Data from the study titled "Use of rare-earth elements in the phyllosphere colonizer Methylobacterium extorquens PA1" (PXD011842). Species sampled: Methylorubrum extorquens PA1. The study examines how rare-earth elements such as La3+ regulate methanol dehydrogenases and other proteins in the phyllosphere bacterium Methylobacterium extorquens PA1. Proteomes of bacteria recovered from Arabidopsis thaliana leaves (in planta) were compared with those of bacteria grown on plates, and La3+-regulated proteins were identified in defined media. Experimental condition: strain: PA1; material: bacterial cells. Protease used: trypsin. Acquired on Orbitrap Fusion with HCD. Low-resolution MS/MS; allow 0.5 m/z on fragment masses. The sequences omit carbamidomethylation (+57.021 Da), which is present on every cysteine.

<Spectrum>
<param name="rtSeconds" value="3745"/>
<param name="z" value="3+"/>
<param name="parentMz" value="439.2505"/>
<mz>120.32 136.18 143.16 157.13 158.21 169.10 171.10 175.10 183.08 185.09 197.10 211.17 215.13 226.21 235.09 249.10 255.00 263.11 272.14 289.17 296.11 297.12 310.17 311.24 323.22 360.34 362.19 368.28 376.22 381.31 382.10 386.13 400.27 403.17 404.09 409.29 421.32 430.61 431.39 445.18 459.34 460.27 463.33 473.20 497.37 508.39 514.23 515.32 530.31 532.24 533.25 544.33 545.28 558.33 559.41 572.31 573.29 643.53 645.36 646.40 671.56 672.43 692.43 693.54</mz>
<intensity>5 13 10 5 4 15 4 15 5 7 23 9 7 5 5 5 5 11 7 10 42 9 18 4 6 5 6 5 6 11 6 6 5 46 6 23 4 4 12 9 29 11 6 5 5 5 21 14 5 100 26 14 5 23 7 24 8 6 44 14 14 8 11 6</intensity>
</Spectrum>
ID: LPVVYVIENNR
Probability: 99%
Calculated mass: 1314.7296 Da; Precursor error: +0.1 ppm; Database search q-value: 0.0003; Protein's organism: Methylorubrum extorquens; Order taken from the database: L1-P2
Explained peaks:
532.24  y4
403.17  y3
645.36  y5
533.25  y4 M+1
572.31  b5
409.29  b4
514.23  y4-H2O or b9++
310.17  b3
175.10  y1
646.40  y5 M+1
544.33  y9-H2O++ or a5
136.18  imm. Y
381.31  a4
289.17  y2
211.17  b2
573.29  b5 M+1
272.14  y2-NH3
386.13  y3-NH3
323.22  y5++
404.09  y3 M+1
157.13  y1-H2O